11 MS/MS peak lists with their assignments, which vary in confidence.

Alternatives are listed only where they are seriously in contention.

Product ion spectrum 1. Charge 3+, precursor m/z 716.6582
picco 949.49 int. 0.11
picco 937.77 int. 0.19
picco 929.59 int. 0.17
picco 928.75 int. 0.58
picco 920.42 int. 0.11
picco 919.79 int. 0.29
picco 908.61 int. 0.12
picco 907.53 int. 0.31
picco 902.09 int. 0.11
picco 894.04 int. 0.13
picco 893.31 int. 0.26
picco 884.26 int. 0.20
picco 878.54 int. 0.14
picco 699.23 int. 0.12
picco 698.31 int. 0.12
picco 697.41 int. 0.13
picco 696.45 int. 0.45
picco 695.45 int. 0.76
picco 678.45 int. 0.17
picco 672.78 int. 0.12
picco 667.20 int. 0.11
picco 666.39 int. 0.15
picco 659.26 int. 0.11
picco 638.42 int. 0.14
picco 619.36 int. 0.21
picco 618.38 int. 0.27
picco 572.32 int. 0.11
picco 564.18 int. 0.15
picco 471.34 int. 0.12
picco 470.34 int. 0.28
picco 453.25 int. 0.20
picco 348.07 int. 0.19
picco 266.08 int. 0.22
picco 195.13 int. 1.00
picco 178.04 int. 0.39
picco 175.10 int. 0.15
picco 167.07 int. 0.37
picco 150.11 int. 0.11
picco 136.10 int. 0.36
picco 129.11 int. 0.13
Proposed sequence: unassigned

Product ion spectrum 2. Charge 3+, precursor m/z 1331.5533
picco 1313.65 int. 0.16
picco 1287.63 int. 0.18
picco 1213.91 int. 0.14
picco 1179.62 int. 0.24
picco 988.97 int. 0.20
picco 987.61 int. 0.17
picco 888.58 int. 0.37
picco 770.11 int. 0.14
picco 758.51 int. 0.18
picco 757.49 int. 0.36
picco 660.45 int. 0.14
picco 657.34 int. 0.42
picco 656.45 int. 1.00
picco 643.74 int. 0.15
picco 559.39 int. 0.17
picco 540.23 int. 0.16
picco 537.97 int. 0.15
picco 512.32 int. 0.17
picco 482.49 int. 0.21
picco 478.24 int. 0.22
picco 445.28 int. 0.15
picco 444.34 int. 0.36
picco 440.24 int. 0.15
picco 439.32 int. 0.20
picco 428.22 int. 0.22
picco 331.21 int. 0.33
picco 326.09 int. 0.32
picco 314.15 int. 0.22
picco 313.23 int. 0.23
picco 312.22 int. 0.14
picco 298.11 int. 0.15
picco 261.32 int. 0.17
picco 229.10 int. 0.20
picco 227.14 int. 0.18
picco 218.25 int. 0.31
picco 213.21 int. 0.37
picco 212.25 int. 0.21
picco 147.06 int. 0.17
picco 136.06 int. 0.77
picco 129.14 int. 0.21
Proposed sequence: unknown

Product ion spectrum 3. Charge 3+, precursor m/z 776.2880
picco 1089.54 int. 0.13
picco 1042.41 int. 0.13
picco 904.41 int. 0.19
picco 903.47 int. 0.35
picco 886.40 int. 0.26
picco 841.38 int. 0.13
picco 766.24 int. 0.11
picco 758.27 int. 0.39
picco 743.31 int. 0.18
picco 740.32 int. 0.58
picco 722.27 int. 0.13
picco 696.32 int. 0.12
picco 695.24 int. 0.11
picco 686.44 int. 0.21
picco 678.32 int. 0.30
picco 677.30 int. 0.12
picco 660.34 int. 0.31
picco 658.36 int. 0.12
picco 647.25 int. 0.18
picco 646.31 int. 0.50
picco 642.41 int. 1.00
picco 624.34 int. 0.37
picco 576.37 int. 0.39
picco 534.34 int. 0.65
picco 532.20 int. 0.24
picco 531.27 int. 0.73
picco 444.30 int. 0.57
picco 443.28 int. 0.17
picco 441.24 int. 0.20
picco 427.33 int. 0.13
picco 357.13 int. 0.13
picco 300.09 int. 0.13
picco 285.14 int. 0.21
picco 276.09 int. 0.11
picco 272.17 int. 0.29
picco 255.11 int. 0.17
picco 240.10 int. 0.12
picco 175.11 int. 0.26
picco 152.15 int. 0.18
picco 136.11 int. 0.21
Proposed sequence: RQS[+79.9663]SS[+79.9663]SAGDSDGEQEDSPATR, outside chance or RQSS[+79.9663]S[+79.9663]SAGDSDGEQEDSPATR, outside chance or RQS[+79.9663]SSS[+79.9663]AGDSDGEQEDSPATR, outside chance or RQSS[+79.9663]SS[+79.9663]AGDSDGEQEDSPATR, outside chance
Peak identities (first sequence):
| m/z | ion |
|---|---|
| 531.27 | y5 |
| 444.30 | y4 |
| 646.31 | y6 |
| 903.47 | y8 |
| 175.11 | y1 |
| 532.20 | y5 M+1 |
| 285.14 | b2 |
| 441.24 | b4-H3PO4 |
| 904.41 | y8 M+1 |
| 647.25 | y6 M+1 |
| 841.38 | b15 2+ |
| 1089.54 | y10 |
| 766.24 | b7-H3PO4 |
| 276.09 | y2 |
| 695.24 | b6-H3PO4 |

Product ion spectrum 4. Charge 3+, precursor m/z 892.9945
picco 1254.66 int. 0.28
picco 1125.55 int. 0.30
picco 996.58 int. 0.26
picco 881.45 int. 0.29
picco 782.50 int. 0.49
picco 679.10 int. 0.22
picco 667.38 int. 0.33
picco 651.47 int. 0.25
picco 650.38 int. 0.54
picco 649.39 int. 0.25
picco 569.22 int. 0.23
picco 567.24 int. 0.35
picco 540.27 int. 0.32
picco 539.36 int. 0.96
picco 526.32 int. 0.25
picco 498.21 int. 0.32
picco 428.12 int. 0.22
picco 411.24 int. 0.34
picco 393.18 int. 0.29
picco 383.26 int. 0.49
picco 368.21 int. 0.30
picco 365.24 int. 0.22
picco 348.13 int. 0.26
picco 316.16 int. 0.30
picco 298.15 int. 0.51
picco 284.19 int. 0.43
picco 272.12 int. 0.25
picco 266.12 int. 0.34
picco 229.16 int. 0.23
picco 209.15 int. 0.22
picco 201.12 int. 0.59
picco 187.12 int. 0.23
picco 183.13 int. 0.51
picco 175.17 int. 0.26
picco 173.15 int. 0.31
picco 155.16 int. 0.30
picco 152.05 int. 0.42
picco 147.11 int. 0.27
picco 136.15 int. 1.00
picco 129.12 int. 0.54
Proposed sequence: EADIDS[+79.9663]SDES[+79.9663]DVEEDVDQPSAHK, outside chance or EADIDSS[+79.9663]DES[+79.9663]DVEEDVDQPSAHK, outside chance or EADIDS[+79.9663]S[+79.9663]DESDVEEDVDQPSAHK, outside chance
Peak identities (first sequence):
| m/z | ion |
|---|---|
| 539.36 | y5 |
| 201.12 | b2 |
| 129.12 | y1-H2O |
| 650.38 | y6-NH3 or y17-H2O 3+ |
| 298.15 | b3-H2O |
| 183.13 | b2-H2O |
| 782.50 | y7 |
| 284.19 | y2 |
| 266.12 | y2-H2O |
| 411.24 | b4-H2O |
| 667.38 | y6 |
| 540.27 | y5 M+1 |
| 173.15 | a2 |
| 316.16 | b3 |
| 1125.55 | y10 |
| 881.45 | y8 |
| 1254.66 | y11 |
| 147.11 | y1 |
| 996.58 | y9 |
| 526.32 | b5-H2O |
| 649.39 | y6-H2O |

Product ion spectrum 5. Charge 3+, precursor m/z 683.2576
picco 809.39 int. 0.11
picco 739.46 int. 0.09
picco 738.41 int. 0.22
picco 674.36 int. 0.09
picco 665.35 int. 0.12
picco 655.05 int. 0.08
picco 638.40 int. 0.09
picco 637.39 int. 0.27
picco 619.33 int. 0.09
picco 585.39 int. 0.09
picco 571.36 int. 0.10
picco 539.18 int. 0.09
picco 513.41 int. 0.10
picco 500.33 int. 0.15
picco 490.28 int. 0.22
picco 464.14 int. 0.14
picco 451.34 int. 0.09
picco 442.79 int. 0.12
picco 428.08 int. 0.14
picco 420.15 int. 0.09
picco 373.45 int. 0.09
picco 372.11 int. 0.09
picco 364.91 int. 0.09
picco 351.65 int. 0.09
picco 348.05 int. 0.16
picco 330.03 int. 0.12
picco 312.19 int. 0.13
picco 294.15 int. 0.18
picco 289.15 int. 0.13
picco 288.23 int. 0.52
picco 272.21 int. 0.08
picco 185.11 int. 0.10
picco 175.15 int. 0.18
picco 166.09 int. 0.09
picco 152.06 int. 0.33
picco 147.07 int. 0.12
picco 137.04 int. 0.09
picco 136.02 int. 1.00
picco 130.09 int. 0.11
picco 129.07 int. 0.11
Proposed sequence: RHS[+79.9663]TS[+79.9663]DLS[+79.9663]DATFSDIR, uncertain or RHST[+79.9663]S[+79.9663]DLS[+79.9663]DATFSDIR, outside chance or RHS[+79.9663]T[+79.9663]SDLS[+79.9663]DATFSDIR, outside chance or RHS[+79.9663]T[+79.9663]S[+79.9663]DLSDATFSDIR, outside chance
Peak identities (first sequence):
| m/z | ion |
|---|---|
| 288.23 | y2 |
| 637.39 | y5 |
| 490.28 | y4 |
| 738.41 | y6 |
| 175.15 | y1 |
| 294.15 | b2 |
| 129.07 | a1 |
| 809.39 | y7 |
| 571.36 | b9-H3PO4 2+ |
| 638.40 | y5 M+1 |
| 619.33 | y5-H2O |
| 739.46 | y6 M+1 |

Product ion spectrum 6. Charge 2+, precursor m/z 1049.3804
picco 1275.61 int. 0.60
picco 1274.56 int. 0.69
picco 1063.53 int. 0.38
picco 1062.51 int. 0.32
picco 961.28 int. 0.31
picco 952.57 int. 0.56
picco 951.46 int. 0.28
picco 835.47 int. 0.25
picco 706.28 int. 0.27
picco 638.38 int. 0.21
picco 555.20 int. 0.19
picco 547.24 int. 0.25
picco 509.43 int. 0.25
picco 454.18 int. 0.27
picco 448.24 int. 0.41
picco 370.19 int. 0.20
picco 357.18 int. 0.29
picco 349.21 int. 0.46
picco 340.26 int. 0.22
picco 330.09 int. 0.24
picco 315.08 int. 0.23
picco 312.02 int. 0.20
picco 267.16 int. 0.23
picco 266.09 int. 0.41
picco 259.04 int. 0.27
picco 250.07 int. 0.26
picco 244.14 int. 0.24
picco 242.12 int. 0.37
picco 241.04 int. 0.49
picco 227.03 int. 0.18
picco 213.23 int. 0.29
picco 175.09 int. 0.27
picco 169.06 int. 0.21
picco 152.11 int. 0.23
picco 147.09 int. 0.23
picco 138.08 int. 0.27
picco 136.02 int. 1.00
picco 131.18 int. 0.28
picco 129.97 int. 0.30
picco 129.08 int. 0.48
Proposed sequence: LQDS[+79.9663]SDPDTGS[+79.9663]EEEVSSR, uncertain or LQDSS[+79.9663]DPDTGS[+79.9663]EEEVSSR, uncertain or LQDS[+79.9663]SDPDT[+79.9663]GSEEEVSSR, outside chance or LQDSS[+79.9663]DPDT[+79.9663]GSEEEVSSR, outside chance
Peak identities (first sequence):
| m/z | ion |
|---|---|
| 1274.56 | y12-H3PO4 |
| 349.21 | y3 |
| 448.24 | y4 |
| 1062.51 | y10-H3PO4 |
| 961.28 | y9-H3PO4 |
| 357.18 | b3 |
| 175.09 | y1 |
| 706.28 | y6 |
| 835.47 | y7 |
| 244.14 | y2-H2O |
| 340.26 | b3-NH3 |
| 638.38 | y11 2+ |

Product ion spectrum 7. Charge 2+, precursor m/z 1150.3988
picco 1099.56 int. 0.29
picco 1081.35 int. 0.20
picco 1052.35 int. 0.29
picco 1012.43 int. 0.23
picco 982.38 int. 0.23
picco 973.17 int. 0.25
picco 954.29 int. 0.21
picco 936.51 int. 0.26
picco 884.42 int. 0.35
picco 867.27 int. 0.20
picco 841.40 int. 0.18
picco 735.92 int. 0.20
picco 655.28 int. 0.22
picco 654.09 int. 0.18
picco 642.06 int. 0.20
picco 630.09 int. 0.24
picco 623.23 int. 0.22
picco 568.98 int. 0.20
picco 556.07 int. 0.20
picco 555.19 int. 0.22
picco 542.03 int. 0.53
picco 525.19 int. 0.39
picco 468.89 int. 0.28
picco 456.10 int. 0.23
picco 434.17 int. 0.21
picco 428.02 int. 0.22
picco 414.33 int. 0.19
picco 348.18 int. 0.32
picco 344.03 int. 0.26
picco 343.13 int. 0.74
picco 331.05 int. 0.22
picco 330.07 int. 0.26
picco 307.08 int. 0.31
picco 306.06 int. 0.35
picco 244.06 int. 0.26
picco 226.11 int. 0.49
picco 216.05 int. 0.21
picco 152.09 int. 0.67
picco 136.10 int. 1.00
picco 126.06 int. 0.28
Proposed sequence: no confident match

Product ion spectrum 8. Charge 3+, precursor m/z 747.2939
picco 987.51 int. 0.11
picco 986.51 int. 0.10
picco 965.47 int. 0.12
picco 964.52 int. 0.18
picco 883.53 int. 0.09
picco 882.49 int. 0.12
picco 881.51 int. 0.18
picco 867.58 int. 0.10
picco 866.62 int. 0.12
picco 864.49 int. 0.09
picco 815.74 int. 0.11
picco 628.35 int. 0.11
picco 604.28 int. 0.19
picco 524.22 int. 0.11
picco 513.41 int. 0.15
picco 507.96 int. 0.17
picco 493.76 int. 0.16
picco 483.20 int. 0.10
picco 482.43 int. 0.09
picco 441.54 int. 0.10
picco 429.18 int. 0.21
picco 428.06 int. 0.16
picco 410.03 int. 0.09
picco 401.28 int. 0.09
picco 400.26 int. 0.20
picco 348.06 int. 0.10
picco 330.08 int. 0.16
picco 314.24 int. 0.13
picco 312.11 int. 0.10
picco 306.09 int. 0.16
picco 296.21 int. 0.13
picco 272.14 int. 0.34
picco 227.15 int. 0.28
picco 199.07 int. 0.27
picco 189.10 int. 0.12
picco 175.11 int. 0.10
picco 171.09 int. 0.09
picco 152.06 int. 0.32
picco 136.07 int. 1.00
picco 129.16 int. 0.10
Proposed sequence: no peptide assigned

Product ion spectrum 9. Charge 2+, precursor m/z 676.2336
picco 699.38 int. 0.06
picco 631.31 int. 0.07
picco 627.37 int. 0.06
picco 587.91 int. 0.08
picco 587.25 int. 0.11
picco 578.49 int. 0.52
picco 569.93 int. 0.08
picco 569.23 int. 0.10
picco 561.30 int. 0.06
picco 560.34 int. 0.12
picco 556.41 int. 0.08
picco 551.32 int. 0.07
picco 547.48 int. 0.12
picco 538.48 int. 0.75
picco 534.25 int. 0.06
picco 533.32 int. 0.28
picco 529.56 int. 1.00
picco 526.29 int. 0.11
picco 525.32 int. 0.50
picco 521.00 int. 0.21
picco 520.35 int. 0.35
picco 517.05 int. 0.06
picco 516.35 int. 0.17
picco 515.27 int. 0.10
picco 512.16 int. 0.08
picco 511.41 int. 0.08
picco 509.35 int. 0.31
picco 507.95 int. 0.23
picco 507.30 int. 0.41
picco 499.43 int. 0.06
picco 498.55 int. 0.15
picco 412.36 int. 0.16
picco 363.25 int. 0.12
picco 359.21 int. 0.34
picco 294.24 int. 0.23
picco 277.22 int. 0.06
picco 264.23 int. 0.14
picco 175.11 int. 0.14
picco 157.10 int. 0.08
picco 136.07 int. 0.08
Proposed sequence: RHS[+79.9663]TS[+79.9663]PS[+79.9663]PSR, favoured or RHST[+79.9663]S[+79.9663]PS[+79.9663]PSR, outside chance
Peak identities (first sequence):
| m/z | ion |
|---|---|
| 529.56 | y8 2+ |
| 525.32 | y5-H3PO4 |
| 359.21 | y3 |
| 294.24 | b2 |
| 175.11 | y1 |
| 363.25 | b3-H3PO4 |
| 157.10 | y1-H2O |
| 631.31 | b5-H3PO4 |
| 277.22 | b2-NH3 |

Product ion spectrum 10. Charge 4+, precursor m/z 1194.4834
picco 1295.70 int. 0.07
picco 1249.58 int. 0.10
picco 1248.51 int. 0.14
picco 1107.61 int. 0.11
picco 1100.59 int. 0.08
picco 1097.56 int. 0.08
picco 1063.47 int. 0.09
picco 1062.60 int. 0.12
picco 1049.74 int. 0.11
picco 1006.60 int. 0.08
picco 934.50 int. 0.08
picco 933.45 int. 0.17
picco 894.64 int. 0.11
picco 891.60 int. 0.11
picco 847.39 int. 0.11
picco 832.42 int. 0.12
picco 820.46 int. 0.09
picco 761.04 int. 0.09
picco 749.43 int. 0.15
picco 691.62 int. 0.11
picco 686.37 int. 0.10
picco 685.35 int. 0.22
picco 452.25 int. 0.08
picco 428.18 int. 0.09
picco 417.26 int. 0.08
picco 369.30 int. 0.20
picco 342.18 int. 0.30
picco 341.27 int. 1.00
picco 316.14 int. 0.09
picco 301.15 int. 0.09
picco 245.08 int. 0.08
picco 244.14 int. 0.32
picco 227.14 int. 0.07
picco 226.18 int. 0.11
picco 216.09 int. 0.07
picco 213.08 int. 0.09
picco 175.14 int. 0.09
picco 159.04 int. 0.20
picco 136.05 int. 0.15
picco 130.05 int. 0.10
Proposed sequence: no peptide assigned

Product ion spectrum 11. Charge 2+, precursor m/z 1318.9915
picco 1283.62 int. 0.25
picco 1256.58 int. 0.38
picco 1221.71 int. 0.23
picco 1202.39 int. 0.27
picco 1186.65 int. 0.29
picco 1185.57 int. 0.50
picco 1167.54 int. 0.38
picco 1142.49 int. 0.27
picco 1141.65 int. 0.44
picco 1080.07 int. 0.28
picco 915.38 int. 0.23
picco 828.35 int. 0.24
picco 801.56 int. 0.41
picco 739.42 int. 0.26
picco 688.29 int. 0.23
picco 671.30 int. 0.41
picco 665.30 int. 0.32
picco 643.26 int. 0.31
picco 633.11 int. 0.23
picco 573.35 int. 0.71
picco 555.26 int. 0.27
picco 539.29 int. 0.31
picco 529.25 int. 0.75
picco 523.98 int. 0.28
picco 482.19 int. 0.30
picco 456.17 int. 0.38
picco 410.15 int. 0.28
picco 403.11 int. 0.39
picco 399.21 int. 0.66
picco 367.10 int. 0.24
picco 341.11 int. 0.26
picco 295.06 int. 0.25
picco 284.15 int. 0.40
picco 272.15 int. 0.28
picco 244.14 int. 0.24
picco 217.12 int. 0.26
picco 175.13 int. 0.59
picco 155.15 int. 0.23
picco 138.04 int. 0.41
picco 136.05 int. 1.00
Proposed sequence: no reliable match

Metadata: The sample originates from Mus musculus. Note that the instrument was Orbitrap Fusion Lumos. The fragment scans are low resolution (about ±0.5 m/z).